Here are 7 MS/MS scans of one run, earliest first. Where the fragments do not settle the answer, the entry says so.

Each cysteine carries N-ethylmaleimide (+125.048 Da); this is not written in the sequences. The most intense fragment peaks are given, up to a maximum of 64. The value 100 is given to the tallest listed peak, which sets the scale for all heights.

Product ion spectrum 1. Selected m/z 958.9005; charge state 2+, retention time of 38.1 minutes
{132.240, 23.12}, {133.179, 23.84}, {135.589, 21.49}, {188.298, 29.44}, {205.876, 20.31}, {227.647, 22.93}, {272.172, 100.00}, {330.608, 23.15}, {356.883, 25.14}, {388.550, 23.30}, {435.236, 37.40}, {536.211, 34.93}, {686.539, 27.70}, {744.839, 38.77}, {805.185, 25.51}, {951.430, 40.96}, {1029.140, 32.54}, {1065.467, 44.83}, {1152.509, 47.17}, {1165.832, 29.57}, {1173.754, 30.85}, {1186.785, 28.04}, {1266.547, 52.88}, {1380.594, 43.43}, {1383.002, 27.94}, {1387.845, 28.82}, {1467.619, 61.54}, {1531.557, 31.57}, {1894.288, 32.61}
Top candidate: GGGNYSNNSNSGGNNSYPR as its M+1 isotope [90%]
Protein: LD23647p (Dmel\CG5787, Q9VK59)
Position in protein: 87-105
Residues whose order the peaks leave open: G1-Y5, S11-S16, P18-R19
Interpreted peaks: {"y2": 272.172, "y3": 435.236, "b6": 536.211, "y9": 951.430, "y10": 1065.467, "y11": 1152.509, "y12": 1266.547, "y13": 1380.594, "y14": 1467.619}

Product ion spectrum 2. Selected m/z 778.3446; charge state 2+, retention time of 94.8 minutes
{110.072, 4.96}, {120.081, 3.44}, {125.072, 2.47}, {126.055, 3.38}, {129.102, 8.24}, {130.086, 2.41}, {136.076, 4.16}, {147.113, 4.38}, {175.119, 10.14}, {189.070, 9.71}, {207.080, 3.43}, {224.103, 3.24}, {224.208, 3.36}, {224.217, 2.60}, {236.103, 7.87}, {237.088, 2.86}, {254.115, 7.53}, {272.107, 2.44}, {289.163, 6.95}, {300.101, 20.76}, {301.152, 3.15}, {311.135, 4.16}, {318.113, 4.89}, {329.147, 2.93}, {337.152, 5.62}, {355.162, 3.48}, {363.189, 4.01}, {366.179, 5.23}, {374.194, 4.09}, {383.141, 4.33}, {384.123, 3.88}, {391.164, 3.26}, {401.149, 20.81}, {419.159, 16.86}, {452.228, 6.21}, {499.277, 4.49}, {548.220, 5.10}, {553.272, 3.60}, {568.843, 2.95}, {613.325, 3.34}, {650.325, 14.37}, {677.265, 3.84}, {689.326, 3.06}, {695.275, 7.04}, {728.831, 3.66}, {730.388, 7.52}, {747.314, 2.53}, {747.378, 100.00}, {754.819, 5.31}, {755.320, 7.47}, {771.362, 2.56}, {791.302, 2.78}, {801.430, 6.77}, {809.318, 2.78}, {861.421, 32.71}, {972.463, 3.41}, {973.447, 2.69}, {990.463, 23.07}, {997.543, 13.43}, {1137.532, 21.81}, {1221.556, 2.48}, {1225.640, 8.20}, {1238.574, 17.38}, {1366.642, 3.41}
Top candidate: [Acetyl]-M[Oxidation]QTFENPPTYNR [85%]; alternatively none of these [15%]
Protein: V-type proton ATPase subunit a (Vha100-1, Q9XZ10)
Position in protein: 380-391
Residues whose order the peaks leave open: none
Interpreted peaks: {"F immonium": 120.081, "Y immonium": 136.076, "y1": 175.119, "b2-CH4SO": 254.115, "y2": 289.163, "b2-H2O": 300.101, "b2": 318.113, "b3-CH4SO": 355.162, "y6²⁺": 374.194, "a3": 391.164, "b3-H2O": 401.149, "b3": 419.159, "y3": 452.228, "b4-H2O": 548.220, "y4": 553.272, "y5": 650.325, "b5-H2O": 677.265, "b5": 695.275, "y6": 747.378, "b6-H2O": 791.302, "b6": 809.318, "y7": 861.421, "y8-H2O": 972.463, "y8-NH3": 973.447, "y8": 990.463, "y9": 1137.532, "y10-NH3": 1221.556, "y10": 1238.574, "y11": 1366.642}

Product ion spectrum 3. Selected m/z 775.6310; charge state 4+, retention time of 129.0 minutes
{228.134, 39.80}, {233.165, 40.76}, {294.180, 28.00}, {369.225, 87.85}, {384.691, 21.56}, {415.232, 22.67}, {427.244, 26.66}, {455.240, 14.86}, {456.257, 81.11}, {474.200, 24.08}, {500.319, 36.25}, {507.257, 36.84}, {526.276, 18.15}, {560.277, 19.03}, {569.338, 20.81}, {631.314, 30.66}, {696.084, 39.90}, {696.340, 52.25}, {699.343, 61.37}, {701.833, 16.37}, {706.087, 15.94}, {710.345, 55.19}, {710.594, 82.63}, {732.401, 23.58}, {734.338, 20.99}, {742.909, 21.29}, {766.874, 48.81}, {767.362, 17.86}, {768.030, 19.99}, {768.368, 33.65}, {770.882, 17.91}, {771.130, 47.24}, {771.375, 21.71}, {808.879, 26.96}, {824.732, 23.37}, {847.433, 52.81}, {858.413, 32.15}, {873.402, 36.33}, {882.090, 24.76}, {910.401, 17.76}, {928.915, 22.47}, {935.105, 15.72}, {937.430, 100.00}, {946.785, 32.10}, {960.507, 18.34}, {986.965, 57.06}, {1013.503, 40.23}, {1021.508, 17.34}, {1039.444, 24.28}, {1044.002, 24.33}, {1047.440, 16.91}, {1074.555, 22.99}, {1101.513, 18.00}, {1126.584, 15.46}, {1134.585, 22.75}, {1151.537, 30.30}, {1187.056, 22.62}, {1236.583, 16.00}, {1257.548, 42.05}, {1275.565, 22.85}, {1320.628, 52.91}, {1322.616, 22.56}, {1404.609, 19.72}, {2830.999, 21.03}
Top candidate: FIGHATVATDLVQESNRQFSEHAEQQR as its M+1 isotope [99%]
Protein: Microtubule dependent motor protein (Klp61F, Q0PQ31)
Position in protein: 880-906
Residues whose order the peaks leave open: F1-I2, S15-E21, E24-R27
Interpreted peaks: {"int(VQ)": 228.134, "a2": 233.165, "y6²⁺": 384.691, "a4": 427.244, "b4": 455.240, "b10²⁺": 507.257, "b5": 526.276, "y4": 560.277, "y5": 631.314, "y24⁴⁺": 696.084, "y24⁴⁺ isotope": 696.340, "y11-H2O²⁺": 699.343, "y25⁴⁺": 710.345, "y25⁴⁺ isotope": 710.594, "y18³⁺": 734.338, "y19³⁺": 768.030, "y6": 768.368, "precursor-H2O⁴⁺": 770.882, "precursor-NH3⁴⁺": 771.130, "precursor-NH3⁴⁺ isotope": 771.375, "y13²⁺": 808.879, "y21³⁺": 824.732, "y22³⁺": 858.413, "y14²⁺": 873.402, "y23³⁺": 882.090, "y15-NH3²⁺": 928.915, "y15²⁺": 937.430, "y25³⁺": 946.785, "y16²⁺": 986.965, "b10": 1013.503, "b11": 1126.584, "y19²⁺": 1151.537, "y20²⁺": 1187.056, "y21²⁺": 1236.583, "y23²⁺": 1322.616}

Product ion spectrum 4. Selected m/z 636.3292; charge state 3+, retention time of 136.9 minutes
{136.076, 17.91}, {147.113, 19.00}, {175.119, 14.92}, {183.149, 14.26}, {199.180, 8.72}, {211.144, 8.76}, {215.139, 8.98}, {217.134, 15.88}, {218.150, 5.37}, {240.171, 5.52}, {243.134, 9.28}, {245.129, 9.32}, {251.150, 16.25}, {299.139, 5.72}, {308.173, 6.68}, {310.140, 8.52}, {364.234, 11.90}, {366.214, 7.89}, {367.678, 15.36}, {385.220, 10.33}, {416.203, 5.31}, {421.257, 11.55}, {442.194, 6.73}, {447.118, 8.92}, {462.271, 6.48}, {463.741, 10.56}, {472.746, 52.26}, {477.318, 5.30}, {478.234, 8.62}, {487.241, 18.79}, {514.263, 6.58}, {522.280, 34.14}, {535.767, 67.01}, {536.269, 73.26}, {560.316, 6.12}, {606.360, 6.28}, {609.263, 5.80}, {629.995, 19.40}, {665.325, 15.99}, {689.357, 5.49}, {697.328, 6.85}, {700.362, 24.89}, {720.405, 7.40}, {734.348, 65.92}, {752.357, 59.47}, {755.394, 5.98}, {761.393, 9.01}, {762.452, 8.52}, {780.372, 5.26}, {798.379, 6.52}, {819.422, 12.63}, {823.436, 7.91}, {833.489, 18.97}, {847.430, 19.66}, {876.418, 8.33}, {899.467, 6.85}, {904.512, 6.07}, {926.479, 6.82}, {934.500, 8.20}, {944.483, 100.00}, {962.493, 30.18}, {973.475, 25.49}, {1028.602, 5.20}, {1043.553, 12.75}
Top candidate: HGIIDESPLPFSVEHTK as its M+1 isotope [98%]
Protein: Huntingtin homolog (htt, Q9U999)
Position in protein: 3215-3231
Residues whose order the peaks leave open: H1-I3, D5-E6, P8-L9, S12-V13, H15-T16
Interpreted peaks: {"y1": 147.113, "int(PL-CO)": 183.149, "int(PL)": 211.144, "int(PF-CO)": 217.134, "int(PF)": 245.129, "b3": 308.173, "b7-H2O²⁺": 367.678, "y3": 385.220, "b8-H2O²⁺": 416.203, "b4": 421.257, "y8-H2O²⁺": 463.741, "y8²⁺": 472.746, "y4": 514.263, "precursor-H2O³⁺": 629.995, "b6": 665.325, "int(PFSVEH)": 697.328, "y6": 700.362, "b7-H2O": 734.348, "b7": 752.357, "y7": 847.430, "y8-H2O": 926.479, "a9": 934.500, "y8": 944.483, "b9": 962.493}

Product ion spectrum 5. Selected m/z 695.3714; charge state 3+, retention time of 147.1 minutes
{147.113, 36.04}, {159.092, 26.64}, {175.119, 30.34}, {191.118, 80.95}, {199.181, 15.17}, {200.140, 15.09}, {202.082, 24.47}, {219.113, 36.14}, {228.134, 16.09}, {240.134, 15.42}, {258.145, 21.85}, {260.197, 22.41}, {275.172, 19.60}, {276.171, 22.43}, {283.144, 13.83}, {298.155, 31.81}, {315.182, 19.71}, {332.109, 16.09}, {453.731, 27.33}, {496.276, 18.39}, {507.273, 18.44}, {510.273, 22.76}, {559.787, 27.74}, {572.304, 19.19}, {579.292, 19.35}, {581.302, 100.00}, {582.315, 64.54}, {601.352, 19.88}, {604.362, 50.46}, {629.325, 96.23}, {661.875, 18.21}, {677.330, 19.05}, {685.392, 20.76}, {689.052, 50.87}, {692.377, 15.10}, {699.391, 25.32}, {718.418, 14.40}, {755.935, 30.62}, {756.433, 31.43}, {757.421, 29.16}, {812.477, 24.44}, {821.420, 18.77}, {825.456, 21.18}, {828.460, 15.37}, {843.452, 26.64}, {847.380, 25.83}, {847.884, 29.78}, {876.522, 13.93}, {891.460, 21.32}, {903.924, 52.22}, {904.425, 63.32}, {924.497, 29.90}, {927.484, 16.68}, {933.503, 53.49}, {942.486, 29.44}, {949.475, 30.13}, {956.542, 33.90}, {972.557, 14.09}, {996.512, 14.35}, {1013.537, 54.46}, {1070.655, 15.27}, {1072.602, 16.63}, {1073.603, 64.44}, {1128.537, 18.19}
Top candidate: AFSEDVLN[Deamidated]HKVQLNVELK [85%]; alternatively none of these [15%]
Protein: Staphylococcal nuclease domain-containing protein 1 (Tudor-SN, Q9W0S7)
Position in protein: 834-851
Residues whose order the peaks leave open: A1-F2, S3-V6, K10-E16
Interpreted peaks: {"y1": 147.113, "a2": 191.118, "b2": 219.113, "y2": 260.197, "y10²⁺": 604.362, "y11²⁺": 661.875, "y12²⁺": 718.418, "y16-H2O²⁺": 924.497, "y16²⁺": 933.503, "y9": 1070.655}

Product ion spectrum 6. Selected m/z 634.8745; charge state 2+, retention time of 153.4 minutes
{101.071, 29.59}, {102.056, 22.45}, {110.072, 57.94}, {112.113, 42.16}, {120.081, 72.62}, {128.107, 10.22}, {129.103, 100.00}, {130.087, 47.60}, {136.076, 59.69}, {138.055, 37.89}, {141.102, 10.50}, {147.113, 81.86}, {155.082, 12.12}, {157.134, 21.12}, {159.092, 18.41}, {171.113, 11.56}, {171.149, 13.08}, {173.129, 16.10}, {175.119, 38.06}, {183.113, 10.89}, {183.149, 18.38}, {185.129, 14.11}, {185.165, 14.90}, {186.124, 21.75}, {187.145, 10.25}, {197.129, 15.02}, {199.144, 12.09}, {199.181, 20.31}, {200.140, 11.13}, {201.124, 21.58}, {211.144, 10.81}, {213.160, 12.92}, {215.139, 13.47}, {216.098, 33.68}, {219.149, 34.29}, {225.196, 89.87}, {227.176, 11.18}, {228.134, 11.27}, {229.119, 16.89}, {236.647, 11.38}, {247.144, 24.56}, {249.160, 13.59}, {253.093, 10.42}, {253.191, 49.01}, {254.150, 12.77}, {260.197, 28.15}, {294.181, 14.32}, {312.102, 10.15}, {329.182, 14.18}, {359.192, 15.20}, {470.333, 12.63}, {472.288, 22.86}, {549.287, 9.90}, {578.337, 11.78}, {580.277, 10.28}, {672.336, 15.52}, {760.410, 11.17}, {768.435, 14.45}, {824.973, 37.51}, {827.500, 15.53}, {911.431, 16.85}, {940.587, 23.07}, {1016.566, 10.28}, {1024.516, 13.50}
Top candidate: no reliable match

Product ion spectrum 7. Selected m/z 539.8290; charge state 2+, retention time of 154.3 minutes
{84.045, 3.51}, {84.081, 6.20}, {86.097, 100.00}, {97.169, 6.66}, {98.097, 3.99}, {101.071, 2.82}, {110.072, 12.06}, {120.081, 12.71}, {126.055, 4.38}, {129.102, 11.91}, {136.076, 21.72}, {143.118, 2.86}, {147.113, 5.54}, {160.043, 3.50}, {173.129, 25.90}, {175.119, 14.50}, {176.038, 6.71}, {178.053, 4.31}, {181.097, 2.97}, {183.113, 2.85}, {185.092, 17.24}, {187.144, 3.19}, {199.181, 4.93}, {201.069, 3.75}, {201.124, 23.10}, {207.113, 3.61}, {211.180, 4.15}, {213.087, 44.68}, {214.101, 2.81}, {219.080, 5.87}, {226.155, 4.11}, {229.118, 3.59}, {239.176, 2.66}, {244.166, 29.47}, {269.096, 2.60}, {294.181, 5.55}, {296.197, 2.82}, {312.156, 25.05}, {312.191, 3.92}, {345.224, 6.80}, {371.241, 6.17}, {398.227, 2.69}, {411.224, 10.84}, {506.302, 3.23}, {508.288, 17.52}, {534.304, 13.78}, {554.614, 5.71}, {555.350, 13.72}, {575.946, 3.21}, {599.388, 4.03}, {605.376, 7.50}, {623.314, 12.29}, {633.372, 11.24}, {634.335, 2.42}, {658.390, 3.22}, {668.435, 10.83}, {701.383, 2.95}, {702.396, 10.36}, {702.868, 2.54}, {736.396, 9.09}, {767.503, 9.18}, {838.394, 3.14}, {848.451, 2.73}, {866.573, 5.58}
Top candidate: [Delta:H(2)C(2)]-ADVVLPTIPK [80%]; alternatively none of these [20%]
Interpreted peaks: {"K-NH3 immonium": 84.081, "L/I immonium": 86.097, "y1-H2O": 129.102, "y1": 147.113, "a2": 185.092, "b2": 213.087, "y2-H2O": 226.155, "y2": 244.166, "int(LPT-H2O)": 294.181, "b3": 312.156, "int(LPT)": 312.191, "b4": 411.224, "b5-H2O": 506.302, "y5": 555.350, "y6": 668.435, "y7": 767.503, "y8": 866.573}

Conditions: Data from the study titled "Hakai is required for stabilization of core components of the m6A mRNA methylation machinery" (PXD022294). The sample comes from Drosophila melanogaster. Proteins were subjected to digestion with trypsin. MS instrument: Q Exactive Plus | fragmentation: HCD.